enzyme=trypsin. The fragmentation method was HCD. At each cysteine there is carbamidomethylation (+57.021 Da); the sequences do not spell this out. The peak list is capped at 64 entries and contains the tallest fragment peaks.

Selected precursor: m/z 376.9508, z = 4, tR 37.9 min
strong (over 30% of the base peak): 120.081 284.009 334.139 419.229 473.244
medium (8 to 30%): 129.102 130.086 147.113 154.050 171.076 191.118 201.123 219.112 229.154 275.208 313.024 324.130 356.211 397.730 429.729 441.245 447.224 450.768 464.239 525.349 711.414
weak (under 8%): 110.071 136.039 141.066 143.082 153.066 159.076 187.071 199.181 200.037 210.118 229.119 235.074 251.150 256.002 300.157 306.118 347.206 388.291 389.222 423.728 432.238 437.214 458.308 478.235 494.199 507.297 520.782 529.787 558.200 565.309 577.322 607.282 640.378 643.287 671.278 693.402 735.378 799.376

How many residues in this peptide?
The peptide is 13 residues long.

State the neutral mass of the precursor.
In daltons, 1503.774, from (m/z − 1.00728) × 4.

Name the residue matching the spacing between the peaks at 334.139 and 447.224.
The spacing comes out at 113.085. That corresponds to leucine or isoleucine (L/I), residue mass 113.084.

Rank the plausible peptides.
FADILSM[+15.9949]ADHLKK (0.99)

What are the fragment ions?
334.14 -> b3; 120.08 -> immonium F; 419.23 -> a4; 473.24 -> y8^2+; 201.12 -> int(LS); 711.41 -> y6; 129.10 -> y1-H2O; 219.11 -> b2; 441.25 -> y8-CH4SO^2+; 147.11 -> y1; 447.22 -> b4; 191.12 -> a2; 525.35 -> y4; 130.09 -> y1-NH3; 275.21 -> y2; 324.13 -> int(ADH); 429.73 -> y7^2+; 356.21 -> y6^2+; 397.73 -> y7-CH4SO^2+; 464.24 -> y8-H2O^2+; 437.21 -> int(ADHL); 235.07 -> int(SM[+15.9949]); 251.15 -> int(HL); 640.38 -> y5; 388.29 -> y3; 520.78 -> y9-H2O^2+; 187.07 -> int(AD); 693.40 -> y6-H2O; 347.21 -> y6-H2O^2+; 110.07 -> immonium H; 300.16 -> int(ADI); 529.79 -> y9^2+; 229.12 -> int(DI); 159.08 -> int(AD-CO); 577.32 -> y10-H2O^2+

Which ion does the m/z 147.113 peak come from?
What appears at m/z 147.113 is y1, namely the last residue (K), charge 1+.

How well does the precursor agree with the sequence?
Referenced to the computed m/z of 376.9512, the error is -1.0 ppm.